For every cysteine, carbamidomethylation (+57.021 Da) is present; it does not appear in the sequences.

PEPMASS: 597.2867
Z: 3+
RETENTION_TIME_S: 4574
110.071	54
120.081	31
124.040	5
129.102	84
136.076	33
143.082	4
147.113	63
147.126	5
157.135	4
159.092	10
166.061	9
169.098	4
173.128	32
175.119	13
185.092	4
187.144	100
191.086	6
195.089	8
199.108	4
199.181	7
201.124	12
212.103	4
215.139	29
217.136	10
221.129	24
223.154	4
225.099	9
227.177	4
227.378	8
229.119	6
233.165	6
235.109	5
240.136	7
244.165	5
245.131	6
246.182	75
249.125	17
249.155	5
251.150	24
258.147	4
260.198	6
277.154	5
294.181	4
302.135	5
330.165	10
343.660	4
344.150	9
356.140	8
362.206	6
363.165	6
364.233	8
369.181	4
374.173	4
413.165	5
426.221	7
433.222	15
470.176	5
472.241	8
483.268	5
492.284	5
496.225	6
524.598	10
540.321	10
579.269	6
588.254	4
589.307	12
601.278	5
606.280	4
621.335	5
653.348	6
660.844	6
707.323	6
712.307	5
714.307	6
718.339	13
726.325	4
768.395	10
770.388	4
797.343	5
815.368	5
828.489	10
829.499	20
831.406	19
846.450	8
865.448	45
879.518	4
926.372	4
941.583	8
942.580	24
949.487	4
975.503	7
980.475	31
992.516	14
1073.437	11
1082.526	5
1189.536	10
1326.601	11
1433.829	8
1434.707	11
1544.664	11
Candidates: {"MSHGGPFTEEKVEDVK": "99%"}
Modifications: none | Elemental formula: C77H120N20O27S | Monoisotopic mass: 1788.8352 Da | Explained intensity: 34% | Cleavages seen: 11 of 15 | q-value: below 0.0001 | Protein's organism: Homo sapiens | Observed mass: 1788.838 Da
Ions assigned: y1 (147.113), y2 (246.182), y7 (846.450), y8 (975.503), y11^2 (660.844), y13 (1434.707), y14^3 (524.598), b3 (356.140), b4 (413.165), b5 (470.176), b7 (714.307), b10 (1073.437), b11^2 (601.278), b14 (1544.664), y1-H2O (129.102), y4-H2O (472.241), b8-H2O (797.343), b9-H2O (926.372), a2 (191.086), GGP internal (212.103), immonium H (110.071), immonium F (120.081)

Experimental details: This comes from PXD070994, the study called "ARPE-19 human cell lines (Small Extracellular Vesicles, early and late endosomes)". Sample organism: Homo sapiens. Recorded for this sample: strain: ARPE-19; material: late endosomes; genotype: wild type. Digest: trypsin. Instrument of acquisition: Q Exactive HF.